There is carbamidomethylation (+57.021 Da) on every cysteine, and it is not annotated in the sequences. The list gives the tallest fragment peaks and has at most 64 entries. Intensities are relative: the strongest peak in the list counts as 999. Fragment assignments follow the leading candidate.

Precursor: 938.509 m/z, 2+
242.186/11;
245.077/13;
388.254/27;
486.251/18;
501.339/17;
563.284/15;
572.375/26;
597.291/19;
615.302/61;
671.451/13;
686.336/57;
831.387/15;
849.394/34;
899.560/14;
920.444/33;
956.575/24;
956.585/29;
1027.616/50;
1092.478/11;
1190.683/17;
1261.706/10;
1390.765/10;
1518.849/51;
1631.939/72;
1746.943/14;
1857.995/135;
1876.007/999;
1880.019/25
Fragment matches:
  242.19 y2-H2O
  245.08 b2
  388.25 y4
  486.25 b4
  501.34 y5
  572.38 y6
  597.29 b5-H2O
  615.30 b5
  671.45 y7
  686.34 b6
  831.39 b7-H2O
  849.39 b7
  899.56 y9
  920.44 b8
  956.58 y10
  1027.62 y11
  1092.48 b10
  1190.68 y12
  1261.71 y13
  1390.77 y14
  1518.85 y15
  1631.94 y16
  1746.94 y17
  1876.01 p
Call: EDIKEAYAGDIVALAGLK 99%
Modified residues: none; Calculated monoisotopic mass: 1874.9989 Da; Matched intensity: 89%; Backbone bonds with an ion: 14 of 17; From protein: Elongation factor G (fusA, B8H414); Residues: 364-381; Residues whose order the peaks leave open: A15-K18

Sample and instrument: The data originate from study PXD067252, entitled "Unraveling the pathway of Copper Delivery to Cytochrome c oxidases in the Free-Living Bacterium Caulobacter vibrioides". Species: Caulobacter vibrioides NA1000. Sample conditions: strain: NA1000; material: whole cells. Protease for the digest: trypsin. The experiment used timsTOF Pro as its mass spectrometer.